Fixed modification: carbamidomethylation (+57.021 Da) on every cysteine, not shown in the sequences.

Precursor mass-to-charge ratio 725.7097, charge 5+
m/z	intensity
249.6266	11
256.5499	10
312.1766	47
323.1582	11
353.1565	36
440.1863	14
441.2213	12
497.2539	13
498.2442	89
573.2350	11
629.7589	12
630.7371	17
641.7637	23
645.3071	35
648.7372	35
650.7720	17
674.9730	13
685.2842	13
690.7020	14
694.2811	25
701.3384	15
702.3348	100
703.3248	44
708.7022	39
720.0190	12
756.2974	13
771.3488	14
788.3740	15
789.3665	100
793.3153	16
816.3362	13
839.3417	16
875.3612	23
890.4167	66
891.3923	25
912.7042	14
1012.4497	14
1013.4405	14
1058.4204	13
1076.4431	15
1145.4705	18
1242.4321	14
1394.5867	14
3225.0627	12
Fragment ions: y4^2 at 249.6266, y2 at 312.1766, y5^2 at 323.1582, b3 at 353.1565, b4 at 440.1863, y3 at 441.2213, y4 at 498.2442, b13-18^2 at 641.7637, y5 at 645.3071, b13^2 at 650.7720, y20^3 at 674.9730, b14-18^2 at 685.2842, b14^2 at 694.2811, y6 at 702.3348, y7-18 at 771.3488, y7 at 789.3665, b16-17^2 at 793.3153, b8 at 875.3612, y8 at 890.4167
Putative IDs:
1. SHQSSYGQHGSGSSQSSGYGQHGSSSGQTSGFGQ[Deamidated]HR	0.90
PTMs: deamidation on Q34; Theoretical neutral mass: 3623.5031 Da; Cleavages seen: 13 of 35; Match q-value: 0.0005; Taxon: Homo sapiens; Stretches of unproven order: S1-Q3, S5-Q8, H9-S13, Q15-S16, S17-Q28, H35-R36

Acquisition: Species of origin: Plasmodium falciparum 3D7. Conditions of this sample: treatment: Myc-Trap immunoprecipitation; extract: anti-Myc immunoprecipitate eluate. The protease here was trypsin. Instrument: Q Exactive HF, HCD.